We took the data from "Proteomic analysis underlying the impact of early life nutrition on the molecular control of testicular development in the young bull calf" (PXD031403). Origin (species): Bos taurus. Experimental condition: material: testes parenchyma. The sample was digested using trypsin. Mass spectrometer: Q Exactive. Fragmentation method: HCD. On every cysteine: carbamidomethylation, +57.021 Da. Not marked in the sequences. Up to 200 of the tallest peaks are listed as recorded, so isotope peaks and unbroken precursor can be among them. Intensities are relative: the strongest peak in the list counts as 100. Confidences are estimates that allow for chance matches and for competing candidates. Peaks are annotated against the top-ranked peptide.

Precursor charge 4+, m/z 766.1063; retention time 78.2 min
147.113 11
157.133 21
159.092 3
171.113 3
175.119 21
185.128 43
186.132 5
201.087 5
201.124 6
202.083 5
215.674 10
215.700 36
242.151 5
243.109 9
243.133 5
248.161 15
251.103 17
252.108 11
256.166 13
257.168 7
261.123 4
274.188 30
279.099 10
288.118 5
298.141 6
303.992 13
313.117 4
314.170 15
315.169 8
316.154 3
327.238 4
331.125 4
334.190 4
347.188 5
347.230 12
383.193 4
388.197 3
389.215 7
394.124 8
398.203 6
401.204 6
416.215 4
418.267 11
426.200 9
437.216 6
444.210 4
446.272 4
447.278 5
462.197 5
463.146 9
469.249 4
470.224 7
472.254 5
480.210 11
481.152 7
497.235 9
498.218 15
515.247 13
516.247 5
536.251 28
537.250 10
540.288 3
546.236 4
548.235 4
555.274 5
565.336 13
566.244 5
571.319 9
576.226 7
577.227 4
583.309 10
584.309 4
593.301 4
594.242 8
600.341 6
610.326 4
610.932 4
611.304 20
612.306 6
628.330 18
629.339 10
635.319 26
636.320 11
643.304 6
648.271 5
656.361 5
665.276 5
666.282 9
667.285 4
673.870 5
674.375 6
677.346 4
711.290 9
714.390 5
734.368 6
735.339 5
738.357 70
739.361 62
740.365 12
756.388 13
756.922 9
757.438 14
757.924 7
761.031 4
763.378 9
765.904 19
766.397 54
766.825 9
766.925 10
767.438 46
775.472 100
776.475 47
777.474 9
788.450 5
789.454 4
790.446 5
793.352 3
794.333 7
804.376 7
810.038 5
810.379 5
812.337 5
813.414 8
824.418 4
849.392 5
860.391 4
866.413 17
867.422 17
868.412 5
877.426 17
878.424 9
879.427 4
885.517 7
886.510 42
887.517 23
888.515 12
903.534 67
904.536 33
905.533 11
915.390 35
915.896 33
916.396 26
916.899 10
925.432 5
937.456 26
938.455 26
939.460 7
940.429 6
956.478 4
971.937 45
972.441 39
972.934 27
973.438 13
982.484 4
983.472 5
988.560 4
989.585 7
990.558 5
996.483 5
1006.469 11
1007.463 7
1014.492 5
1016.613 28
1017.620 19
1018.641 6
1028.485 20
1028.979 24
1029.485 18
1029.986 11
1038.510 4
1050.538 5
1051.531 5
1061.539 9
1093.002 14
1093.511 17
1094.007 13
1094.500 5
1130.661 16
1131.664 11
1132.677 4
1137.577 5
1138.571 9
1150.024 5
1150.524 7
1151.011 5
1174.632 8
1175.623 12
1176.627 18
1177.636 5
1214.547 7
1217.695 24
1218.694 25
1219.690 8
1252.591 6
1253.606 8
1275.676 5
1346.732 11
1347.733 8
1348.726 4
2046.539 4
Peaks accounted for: 175.119 [y1] | 274.188 [y2] | 389.215 [y3] | 536.251 [y4] | 635.319 [y5] | 763.378 [y6] | 877.426 [y7] | 1006.469 [y8] | 711.290 [b6] | 812.337 [b7] | 915.390 [b15++] | 971.937 [b16++] | 1028.485 [b17++] | 1093.002 [b18++] | 1150.024 [b19++] | 472.254 [y4-CH4SO] | 571.319 [y5-CH4SO] | 860.391 [y7-NH3] | 347.188 [b3-H2O] | 794.333 [b7-H2O] | 288.118 [internal GET] | 537.250 [y4 13C] | 636.320 [y5 13C] | 878.424 [y7 13C] | 879.427 [y7 13C2] | 915.896 [b15++ 13C] | 916.396 [b15++ 13C2] | 916.899 [b15++ 13C3] | 972.441 [b16++ 13C] | 972.934 [b16++ 13C2] | 973.438 [b16++ 13C3] | 1028.979 [b17++ 13C] | 1029.485 [b17++ 13C2] | 1029.986 [b17++ 13C3] | 1093.511 [b18++ 13C] | 1094.007 [b18++ 13C2] | 1094.500 [b18++ 13C3] | 1150.524 [b19++ 13C]
Match: HNLCGETEEEM[+15.9949]IRVDILENQVM[+15.9949]DVR (0.99)
Modified residues: oxidation on M11 and oxidation on M22
Share of listed intensity explained: 24%
Bond coverage: 12 of 24
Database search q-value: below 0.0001
Precursor neutral mass: 3060.396 Da
Order not shown by the fragments: H1-E6, E8-D15